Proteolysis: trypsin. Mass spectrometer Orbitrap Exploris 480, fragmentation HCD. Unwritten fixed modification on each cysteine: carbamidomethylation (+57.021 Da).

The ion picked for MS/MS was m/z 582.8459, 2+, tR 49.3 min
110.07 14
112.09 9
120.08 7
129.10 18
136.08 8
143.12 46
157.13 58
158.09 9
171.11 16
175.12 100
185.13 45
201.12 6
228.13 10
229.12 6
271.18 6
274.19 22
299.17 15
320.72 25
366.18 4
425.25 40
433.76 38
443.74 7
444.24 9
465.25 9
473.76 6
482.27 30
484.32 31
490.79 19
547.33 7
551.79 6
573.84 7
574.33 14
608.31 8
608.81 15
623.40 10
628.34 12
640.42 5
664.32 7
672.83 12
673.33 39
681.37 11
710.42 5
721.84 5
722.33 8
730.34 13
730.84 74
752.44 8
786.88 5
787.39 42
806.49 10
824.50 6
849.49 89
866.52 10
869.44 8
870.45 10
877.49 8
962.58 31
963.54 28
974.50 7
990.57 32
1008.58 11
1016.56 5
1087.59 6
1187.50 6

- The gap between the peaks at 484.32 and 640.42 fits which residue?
  With a residue mass of 156.10, arginine (R) matches the gap of 156.10.

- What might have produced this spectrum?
  ALNPERPVLR, secure

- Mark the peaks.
  175.12 y1 | 484.32 y4 | 640.42 y5 | 320.72 y5++ | 866.52 y7 | 433.76 y7++ | 490.79 y8++ | 547.33 y9++ | 185.13 b2 | 299.17 b3 | 681.37 b6 | 877.49 b8 | 990.57 b9 | 158.09 y1-NH3 | 623.40 y5-NH3 | 752.44 y6-NH3 | 849.49 y7-NH3 | 425.25 y7-NH3++ | 963.54 y8-NH3 | 482.27 y8-NH3++ | 157.13 a2 | 271.18 a3 | 962.58 a9 | 573.84 precursor-H2O++ | 574.33 precursor-NH3++ | 228.13 internal-LN | 112.09 imm(R-NH3)

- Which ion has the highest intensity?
  m/z 175.12, ion y1, the last residue (R), charge 1+.

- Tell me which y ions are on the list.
  y1, y4, y5, y7, y8 and y9.

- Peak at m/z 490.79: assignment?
  Peak at m/z 490.79, assigned y8++: the last 8 residues (NPERPVLR), charge 2+.